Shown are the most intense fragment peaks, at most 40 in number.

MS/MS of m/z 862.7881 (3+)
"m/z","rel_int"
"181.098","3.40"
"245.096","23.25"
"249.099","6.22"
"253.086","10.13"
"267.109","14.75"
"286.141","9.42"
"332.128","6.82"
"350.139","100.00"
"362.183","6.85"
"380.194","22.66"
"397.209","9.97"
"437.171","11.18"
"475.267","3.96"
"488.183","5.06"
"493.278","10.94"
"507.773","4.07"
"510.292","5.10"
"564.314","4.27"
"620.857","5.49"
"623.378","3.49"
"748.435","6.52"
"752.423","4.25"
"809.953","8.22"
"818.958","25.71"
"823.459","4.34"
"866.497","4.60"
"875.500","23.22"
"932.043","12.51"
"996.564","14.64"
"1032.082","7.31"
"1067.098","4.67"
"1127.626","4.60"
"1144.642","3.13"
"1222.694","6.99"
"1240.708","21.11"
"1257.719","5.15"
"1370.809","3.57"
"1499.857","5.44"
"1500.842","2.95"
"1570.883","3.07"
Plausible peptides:
1) EHILPSLSHLLPALDLLEASSPM(ox)S (firm, 99%)
PTMs: oxidation on M23; Formula: C115H188N28O37S; Precursor mass error: +0.5 ppm; Order not shown by the fragments: E1-H2, P5-H9, P12-D15, M23-S24
Assignments:
- int. PM(ox), 245.096
- b2-H2O, 249.099
- y2, 253.086
- b2, 267.109
- y3-CH4SO, 286.141
- y3-H2O, 332.128
- y3, 350.139
- b3-H2O, 362.183
- b3, 380.194
- int. PALD, 397.209
- y4, 437.171
- b4-H2O, 475.267
- b4, 493.278
- b9^2, 507.773
- int. PALDL, 510.292
- b10^2, 564.314
- b11^2, 620.857
- int. PALDLL, 623.378
- b15-H2O^2, 809.953
- b15^2, 818.958
- b16-H2O^2, 866.497
- b16^2, 875.500
- b17^2, 932.043
- b18^2, 996.564
- b19^2, 1032.082
- b10, 1127.626
- b11-H2O, 1222.694
- b11, 1240.708

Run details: Species: Mus musculus. Experimental condition: material: primary hepatocytes; genotype: liver-specific Cluh knockout. enzyme=trypsin. Fragmentation by HCD; spectra measured on Q Exactive.